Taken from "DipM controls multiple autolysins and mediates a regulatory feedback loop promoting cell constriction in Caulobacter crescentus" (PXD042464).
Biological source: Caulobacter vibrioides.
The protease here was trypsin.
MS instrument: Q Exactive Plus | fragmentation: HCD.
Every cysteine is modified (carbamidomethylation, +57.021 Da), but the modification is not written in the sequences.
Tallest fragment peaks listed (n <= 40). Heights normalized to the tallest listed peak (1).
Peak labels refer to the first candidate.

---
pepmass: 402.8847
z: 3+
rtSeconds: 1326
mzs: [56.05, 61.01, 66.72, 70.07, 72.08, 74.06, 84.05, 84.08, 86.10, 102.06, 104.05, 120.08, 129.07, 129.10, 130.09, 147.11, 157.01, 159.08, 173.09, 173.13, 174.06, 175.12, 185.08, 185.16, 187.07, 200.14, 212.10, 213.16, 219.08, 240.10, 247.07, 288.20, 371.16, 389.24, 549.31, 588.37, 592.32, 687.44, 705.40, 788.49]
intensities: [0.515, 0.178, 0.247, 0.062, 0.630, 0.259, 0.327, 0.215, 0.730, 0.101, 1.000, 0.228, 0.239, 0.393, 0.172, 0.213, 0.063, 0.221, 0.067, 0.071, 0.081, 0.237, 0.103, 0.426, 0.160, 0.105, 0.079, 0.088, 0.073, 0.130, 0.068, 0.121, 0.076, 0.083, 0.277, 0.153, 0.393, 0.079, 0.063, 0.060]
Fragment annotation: {"y(1) +K": 147.11, "y(1)++": 74.06, "y(3) +LE": 389.24, "y(5) +AK": 588.37, "y(6) +V": 687.44, "y(7) +T": 788.49, "b(2) +MD": 247.07, "y(1)-H2O": 129.10, "y(1)-NH3": 130.09, "a(2)": 219.08, "internal DA-CO": 159.08, "internal AT": 173.09, "internal DA": 187.07, "internal AK": 200.14, "immonium V": 72.08, "immonium E-H2O": 84.05, "immonium K-NH3": 84.08, "immonium L/I": 86.10, "immonium E": 102.06, "immonium M": 104.05}
Call: MDATTVAKLEK, probability 99%
Elemental formula: C51H91N13O18S; Monoisotopic mass: 1205.6326 Da; Error: -0.3 ppm; Intensity explained: 58%; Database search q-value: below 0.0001; Protein's organism: Caulobacter vibrioides; Measured neutral mass: 1205.632 Da